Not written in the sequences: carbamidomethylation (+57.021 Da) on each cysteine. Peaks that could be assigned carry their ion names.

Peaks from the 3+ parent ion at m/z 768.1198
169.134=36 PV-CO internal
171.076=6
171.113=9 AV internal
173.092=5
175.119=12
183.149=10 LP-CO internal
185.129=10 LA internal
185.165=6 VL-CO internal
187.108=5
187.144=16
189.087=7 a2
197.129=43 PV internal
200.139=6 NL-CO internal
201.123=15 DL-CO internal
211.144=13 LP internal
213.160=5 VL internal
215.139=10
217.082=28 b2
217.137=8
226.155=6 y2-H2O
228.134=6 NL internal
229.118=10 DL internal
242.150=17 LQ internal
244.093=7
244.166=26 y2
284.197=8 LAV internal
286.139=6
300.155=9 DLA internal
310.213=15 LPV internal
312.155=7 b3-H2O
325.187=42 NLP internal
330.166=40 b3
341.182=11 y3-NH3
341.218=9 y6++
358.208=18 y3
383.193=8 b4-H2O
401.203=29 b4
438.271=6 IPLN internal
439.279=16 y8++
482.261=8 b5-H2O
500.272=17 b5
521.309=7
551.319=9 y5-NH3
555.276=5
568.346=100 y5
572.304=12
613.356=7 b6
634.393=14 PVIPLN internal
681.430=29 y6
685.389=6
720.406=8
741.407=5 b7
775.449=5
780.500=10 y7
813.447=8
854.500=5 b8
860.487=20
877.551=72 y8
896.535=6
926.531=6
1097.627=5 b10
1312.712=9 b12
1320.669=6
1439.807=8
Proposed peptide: TDLAVLQIKDTNLPVIPLNPK
Probability correct: 99%
Could also be: -
Mods: none | Formula: C105H180N26O31 | Intensity explained: 81% | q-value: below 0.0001 | Protein match: Serine endoprotease DegS (VSAL_I2668, B6ELY9) | Position in protein: 127-147 | Taxon: Aliivibrio salmonicida

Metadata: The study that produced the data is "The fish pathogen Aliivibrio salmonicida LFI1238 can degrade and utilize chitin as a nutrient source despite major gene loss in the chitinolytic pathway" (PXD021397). Sample: Aliivibrio salmonicida LFI1238. Experimental condition: strain: LFI1238; medium: minimal medium with 1% beta-chitin as sole carbon source; time: mid-exponential phase. The proteins had been digested by trypsin. Instrument: Q Exactive; fragmentation: HCD.